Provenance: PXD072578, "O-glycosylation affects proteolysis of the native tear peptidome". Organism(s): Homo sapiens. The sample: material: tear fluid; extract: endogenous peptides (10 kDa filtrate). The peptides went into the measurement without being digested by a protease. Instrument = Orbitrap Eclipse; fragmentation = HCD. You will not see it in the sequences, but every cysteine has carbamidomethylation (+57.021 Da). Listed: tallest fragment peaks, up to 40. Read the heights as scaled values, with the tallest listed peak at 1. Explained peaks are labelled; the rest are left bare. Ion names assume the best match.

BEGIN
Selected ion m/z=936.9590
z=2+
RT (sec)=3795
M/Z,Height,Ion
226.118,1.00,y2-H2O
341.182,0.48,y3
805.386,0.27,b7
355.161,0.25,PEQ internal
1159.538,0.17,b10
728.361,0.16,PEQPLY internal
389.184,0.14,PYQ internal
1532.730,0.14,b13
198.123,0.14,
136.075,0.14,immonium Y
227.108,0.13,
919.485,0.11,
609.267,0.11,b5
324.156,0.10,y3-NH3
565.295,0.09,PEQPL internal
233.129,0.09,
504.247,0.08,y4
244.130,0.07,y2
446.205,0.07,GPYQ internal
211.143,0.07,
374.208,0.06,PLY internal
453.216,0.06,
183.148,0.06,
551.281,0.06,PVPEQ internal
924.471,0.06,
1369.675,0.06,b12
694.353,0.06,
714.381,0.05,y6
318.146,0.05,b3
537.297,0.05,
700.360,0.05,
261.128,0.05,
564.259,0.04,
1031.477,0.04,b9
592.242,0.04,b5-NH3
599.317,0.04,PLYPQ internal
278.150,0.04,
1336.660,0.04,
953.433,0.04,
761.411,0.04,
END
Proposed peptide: YGPYQPVPEQPLYPQP, 99%
Modified residues: none
Elemental formula: C90H125N19O25
Precursor mass error: -3.2 ppm
Share of listed intensity explained: 77%
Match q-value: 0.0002
Protein's organism: Homo sapiens
Order taken from the database: Y1-P3, Y4-Q5, P6-V7, P8-E9, P11-L12, Q15-P16